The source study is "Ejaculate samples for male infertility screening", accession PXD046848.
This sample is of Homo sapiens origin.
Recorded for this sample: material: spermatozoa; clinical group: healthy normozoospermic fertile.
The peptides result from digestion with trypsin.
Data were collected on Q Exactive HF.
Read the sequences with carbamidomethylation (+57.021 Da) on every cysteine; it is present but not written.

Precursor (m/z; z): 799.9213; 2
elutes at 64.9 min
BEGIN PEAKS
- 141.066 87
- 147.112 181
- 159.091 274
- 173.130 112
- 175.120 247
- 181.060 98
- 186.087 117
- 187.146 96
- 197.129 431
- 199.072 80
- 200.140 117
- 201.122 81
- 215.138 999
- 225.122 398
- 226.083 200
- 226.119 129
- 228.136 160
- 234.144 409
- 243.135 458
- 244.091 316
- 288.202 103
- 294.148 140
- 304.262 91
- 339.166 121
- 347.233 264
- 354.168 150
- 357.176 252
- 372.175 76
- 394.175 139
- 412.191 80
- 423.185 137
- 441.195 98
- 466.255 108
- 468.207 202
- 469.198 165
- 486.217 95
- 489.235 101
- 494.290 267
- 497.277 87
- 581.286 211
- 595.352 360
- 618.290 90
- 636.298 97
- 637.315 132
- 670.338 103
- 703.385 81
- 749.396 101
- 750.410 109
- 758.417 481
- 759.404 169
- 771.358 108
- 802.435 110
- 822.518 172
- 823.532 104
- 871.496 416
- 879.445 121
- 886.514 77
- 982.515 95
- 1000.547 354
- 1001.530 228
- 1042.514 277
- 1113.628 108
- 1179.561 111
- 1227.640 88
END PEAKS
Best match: ELENLEIYTFLSK (confidence 0.99)
Calculated mass: 1597.8239 Da; Share of listed intensity explained: 58%; Bonds covered: 11 of 12; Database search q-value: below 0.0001; Source protein: Putative protein SPATA31J1 (SPATA31J1, A6NFR6); Residues: 101-113; Species: Homo sapiens; Precursor neutral mass: 1597.828 Da; Stretches of unproven order: E1-L2
Explained peaks:
BEGIN PEAKS
- 141.066 87 "?"
- 147.112 181 "y1"
- 159.091 274 "?"
- 173.130 112 "int(LS-CO)"
- 175.120 247 "?"
- 181.060 98 "?"
- 186.087 117 "?"
- 187.146 96 "?"
- 197.129 431 "?"
- 199.072 80 "?"
- 200.140 117 "int(NL-CO)"
- 201.122 81 "int(LS)"
- 215.138 999 "a2"
- 225.122 398 "b2-H2O"
- 226.083 200 "?"
- 226.119 129 "?"
- 228.136 160 "int(NL)"
- 234.144 409 "y2"
- 243.135 458 "b2"
- 244.091 316 "?"
- 288.202 103 "?"
- 294.148 140 "?"
- 304.262 91 "?"
- 339.166 121 "int(LEN-H2O)"
- 347.233 264 "y3"
- 354.168 150 "b3-H2O"
- 357.176 252 "int(LEN)"
- 372.175 76 "b3"
- 394.175 139 "int(YTF-H2O)"
- 412.191 80 "int(YTF)"
- 423.185 137 "?"
- 441.195 98 "?"
- 466.255 108 "?"
- 468.207 202 "b4-H2O"
- 469.198 165 "b4-NH3"
- 486.217 95 "b4"
- 489.235 101 "?"
- 494.290 267 "y4"
- 497.277 87 "?"
- 581.286 211 "b5-H2O"
- 595.352 360 "y5"
- 618.290 90 "?"
- 636.298 97 "?"
- 637.315 132 "?"
- 670.338 103 "y11-NH3²⁺"
- 703.385 81 "?"
- 749.396 101 "?"
- 750.410 109 "?"
- 758.417 481 "y6"
- 759.404 169 "?"
- 771.358 108 "?"
- 802.435 110 "?"
- 822.518 172 "?"
- 823.532 104 "?"
- 871.496 416 "y7"
- 879.445 121 "?"
- 886.514 77 "?"
- 982.515 95 "y8-H2O"
- 1000.547 354 "y8"
- 1001.530 228 "?"
- 1042.514 277 "?"
- 1113.628 108 "y9"
- 1179.561 111 "?"
- 1227.640 88 "y10"
END PEAKS